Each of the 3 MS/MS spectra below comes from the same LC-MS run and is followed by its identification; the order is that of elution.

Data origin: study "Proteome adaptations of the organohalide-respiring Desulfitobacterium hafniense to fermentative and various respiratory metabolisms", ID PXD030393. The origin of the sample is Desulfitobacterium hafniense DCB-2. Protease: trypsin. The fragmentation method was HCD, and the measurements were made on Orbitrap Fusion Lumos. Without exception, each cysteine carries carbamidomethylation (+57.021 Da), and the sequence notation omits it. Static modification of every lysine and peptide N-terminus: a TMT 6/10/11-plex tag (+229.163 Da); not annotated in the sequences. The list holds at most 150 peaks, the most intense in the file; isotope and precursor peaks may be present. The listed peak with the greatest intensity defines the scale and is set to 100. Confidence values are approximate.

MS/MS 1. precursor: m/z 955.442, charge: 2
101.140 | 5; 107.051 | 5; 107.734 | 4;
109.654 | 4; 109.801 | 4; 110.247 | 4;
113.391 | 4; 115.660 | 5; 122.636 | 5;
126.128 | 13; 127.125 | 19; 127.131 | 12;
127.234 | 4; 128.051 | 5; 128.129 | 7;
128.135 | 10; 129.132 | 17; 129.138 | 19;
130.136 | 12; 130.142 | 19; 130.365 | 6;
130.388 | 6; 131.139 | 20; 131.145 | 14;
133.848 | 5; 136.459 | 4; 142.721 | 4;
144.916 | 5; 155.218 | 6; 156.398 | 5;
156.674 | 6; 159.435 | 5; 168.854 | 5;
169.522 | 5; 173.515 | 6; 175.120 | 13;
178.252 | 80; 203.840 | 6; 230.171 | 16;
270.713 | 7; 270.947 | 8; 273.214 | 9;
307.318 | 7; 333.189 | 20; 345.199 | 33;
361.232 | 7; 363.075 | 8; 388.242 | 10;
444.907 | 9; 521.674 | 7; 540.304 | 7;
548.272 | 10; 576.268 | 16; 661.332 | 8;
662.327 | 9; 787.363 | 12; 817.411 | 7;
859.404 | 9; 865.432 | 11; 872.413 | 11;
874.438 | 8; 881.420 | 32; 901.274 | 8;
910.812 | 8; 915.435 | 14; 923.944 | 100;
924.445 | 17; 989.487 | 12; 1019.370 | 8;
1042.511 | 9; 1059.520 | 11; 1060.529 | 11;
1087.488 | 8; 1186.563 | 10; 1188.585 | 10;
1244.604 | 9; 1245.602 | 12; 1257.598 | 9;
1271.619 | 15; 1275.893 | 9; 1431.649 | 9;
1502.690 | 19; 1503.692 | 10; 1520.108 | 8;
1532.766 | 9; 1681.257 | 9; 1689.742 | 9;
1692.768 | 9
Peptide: DACM[Oxidation]QANGGVAQEASR
Match probability: 99%
Modifications: oxidation on M4; Backbone bonds with an ion: 8 of 15; Protein match: Transposase IS3/IS911 family protein (Dhaf_4452, B8FVQ4); Species: Desulfitobacterium hafniense; Neutral mass: 1908.869 Da
Peaks accounted for: tag reporter at 126.128 | tag reporter at 127.125 | tag reporter at 127.131 | tag reporter at 128.129 | tag reporter at 128.135 | tag reporter at 129.132 | tag reporter at 129.138 | tag reporter at 130.136 | tag reporter at 130.142 | tag reporter at 131.139 | tag reporter at 131.145 | y1 at 175.120 | tag ion at 230.171 | y3 at 333.189 | b1 at 345.199 | a2 at 388.242 | a3 at 548.272 | b3 at 576.268 | y6 at 661.332 | b5-CH4SO at 787.363 | y8 at 817.411 | y9 at 874.438 | y11 at 1059.520 | y11 isotope at 1060.529

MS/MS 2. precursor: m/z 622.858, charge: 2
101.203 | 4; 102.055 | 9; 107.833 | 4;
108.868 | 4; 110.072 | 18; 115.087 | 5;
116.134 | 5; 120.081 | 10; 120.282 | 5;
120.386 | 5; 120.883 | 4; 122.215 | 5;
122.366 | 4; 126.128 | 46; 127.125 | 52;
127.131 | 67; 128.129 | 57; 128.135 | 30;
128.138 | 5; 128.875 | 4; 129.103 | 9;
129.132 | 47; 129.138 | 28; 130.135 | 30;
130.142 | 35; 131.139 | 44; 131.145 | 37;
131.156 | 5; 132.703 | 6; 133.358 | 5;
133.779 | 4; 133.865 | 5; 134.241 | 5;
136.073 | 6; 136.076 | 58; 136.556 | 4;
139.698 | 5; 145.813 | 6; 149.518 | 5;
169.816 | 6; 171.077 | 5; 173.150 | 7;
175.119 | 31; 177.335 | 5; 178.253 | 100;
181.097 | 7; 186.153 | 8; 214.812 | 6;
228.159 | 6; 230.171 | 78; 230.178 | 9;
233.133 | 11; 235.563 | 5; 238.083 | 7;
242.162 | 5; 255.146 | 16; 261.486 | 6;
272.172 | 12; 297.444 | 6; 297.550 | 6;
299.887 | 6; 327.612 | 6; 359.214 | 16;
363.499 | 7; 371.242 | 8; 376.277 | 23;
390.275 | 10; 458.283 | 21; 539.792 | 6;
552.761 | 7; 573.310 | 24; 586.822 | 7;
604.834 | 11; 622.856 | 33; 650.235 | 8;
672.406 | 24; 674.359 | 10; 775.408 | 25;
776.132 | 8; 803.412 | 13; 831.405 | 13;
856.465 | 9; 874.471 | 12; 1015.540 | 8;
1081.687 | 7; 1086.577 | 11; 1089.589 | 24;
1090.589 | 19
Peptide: EVDTTVVPR
Match probability: 99%
Modifications: only the fixed ones; Backbone bonds with an ion: 8 of 8; Protein match: Sigma54 specific transcriptional regulator, Fis family (Dhaf_2983, B8FYT3); Species: Desulfitobacterium hafniense; Neutral mass: 1243.701 Da
Peaks accounted for: immonium E at 102.055 | tag reporter at 126.128 | tag reporter at 127.125 | tag reporter at 127.131 | tag reporter at 128.129 | tag reporter at 128.135 | tag reporter at 128.138 | tag reporter at 129.132 | tag reporter at 129.138 | tag reporter at 130.135 | tag reporter at 130.142 | tag reporter at 131.139 | tag reporter at 131.145 | y1 at 175.119 | tag ion at 230.171 | y2-NH3 at 255.146 | y2 at 272.172 | b1 at 359.214 | y3 at 371.242 | b2 at 458.283 | b3 at 573.310 | prec++ at 622.856 | y6 at 672.406 | b4 at 674.359 | b5 at 775.408 | b6-H2O at 856.465 | b6 at 874.471

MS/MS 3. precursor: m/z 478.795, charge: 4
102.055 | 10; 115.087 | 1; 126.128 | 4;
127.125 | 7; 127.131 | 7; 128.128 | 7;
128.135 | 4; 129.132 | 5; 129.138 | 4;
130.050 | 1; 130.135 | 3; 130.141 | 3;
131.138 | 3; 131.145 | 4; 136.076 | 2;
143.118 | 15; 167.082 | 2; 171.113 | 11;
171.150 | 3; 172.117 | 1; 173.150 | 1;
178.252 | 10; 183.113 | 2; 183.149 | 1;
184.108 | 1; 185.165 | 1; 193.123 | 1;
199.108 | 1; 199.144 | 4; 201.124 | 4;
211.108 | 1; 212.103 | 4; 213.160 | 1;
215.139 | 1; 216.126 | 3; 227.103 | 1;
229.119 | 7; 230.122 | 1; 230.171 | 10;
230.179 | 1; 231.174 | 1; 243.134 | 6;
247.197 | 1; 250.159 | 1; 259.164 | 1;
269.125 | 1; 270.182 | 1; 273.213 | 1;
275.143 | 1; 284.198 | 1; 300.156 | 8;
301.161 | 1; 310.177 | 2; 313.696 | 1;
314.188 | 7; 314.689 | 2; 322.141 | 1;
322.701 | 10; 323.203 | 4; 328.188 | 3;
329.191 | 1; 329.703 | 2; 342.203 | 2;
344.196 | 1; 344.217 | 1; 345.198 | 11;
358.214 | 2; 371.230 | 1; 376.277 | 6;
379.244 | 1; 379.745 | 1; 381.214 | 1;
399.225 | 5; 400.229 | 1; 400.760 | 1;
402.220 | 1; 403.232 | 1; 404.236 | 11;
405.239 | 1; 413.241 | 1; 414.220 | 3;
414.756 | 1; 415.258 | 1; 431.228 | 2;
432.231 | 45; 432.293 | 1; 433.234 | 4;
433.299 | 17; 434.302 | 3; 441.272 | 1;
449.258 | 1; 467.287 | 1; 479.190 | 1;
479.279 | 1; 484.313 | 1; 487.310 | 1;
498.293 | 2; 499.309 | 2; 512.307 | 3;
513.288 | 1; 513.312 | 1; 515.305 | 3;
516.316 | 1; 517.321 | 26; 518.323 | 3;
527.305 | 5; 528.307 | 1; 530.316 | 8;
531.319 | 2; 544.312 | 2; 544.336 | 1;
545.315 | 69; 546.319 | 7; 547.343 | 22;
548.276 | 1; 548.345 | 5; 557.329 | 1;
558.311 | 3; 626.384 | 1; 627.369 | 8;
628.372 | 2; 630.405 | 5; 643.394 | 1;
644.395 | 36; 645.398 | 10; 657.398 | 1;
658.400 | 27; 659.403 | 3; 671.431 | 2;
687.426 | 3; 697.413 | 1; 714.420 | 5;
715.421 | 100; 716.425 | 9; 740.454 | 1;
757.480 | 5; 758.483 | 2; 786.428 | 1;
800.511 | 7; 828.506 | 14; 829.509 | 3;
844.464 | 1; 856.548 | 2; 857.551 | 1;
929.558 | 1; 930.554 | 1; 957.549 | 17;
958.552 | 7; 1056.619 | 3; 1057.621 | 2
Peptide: DSILGLEVVLPNGK
Match probability: 99%
Modifications: only the fixed ones; Backbone bonds with an ion: 13 of 13; Protein match: D-lactate dehydrogenase (Cytochrome) (Dhaf_4382, B8FVI5); Species: Desulfitobacterium hafniense; Neutral mass: 1911.151 Da
Peaks accounted for: immonium E at 102.055 | tag reporter at 126.128 | tag reporter at 127.125 | tag reporter at 127.131 | tag reporter at 128.128 | tag reporter at 128.135 | tag reporter at 129.132 | tag reporter at 129.138 | tag reporter at 130.135 | tag reporter at 130.141 | tag reporter at 131.138 | tag reporter at 131.145 | LG-CO internal at 143.118 | LG internal at 171.113 | VV-CO internal at 171.150 | LG internal isotope at 172.117 | SI-H2O internal at 183.113 | PN-CO internal at 184.108 | VL-CO internal at 185.165 | VV internal at 199.144 | SI internal at 201.124 | EV-H2O internal at 211.108 | PN internal at 212.103 | VL internal at 213.160 | LE-CO internal at 215.139 | EV internal at 229.119 | EV internal isotope at 230.122 | tag ion at 230.171 | tag ion isotope at 231.174 | LE internal at 243.134 | PNG internal at 269.125 | ILG internal at 284.198 | GLE internal at 300.156 | GLE internal isotope at 301.161 | EVV-H2O internal at 310.177 | y4-NH3++ at 314.188 | y4-NH3++ isotope at 314.689 | y4++ at 322.701 | y4++ isotope at 323.203 | EVV internal at 328.188 | EVV internal isotope at 329.191 | LEV internal at 342.203 | b1 at 345.198 | SILG internal at 371.230 | y1 at 376.277 | y5++ at 379.244 | y5++ isotope at 379.745 | GLEV internal at 399.225 | GLEV internal isotope at 400.229 | a2 at 404.236 | a2 isotope at 405.239 | LGLE internal at 413.241 | b2-H2O at 414.220 | b2 at 432.231 | b2 isotope at 433.234 | y2 at 433.299 | y2 isotope at 434.302 | LEVV internal at 441.272 | a3 at 517.321 | a3 isotope at 518.323 | b3-H2O at 527.305 | b3-H2O isotope at 528.307 | y3-NH3 at 530.316 | y3-NH3 isotope at 531.319 | b3 at 545.315 | b3 isotope at 546.319 | y3 at 547.343 | y3 isotope at 548.345 | y4-H2O at 626.384 | y4-NH3 at 627.369 | y4-NH3 isotope at 628.372 | a4 at 630.405 | y4 at 644.395 | y4 isotope at 645.398 | b4 at 658.400 | b4 isotope at 659.403 | a5 at 687.426 | b5-H2O at 697.413 | b5 at 715.421 | b5 isotope at 716.425 | y5-NH3 at 740.454 | y5 at 757.480 | y5 isotope at 758.483 | a6 at 800.511 | b6 at 828.506 | b6 isotope at 829.509 | y6 at 856.548 | y6 isotope at 857.551 | a7 at 929.558 | a7 isotope at 930.554 | b7 at 957.549 | b7 isotope at 958.552 | b8 at 1056.619 | b8 isotope at 1057.621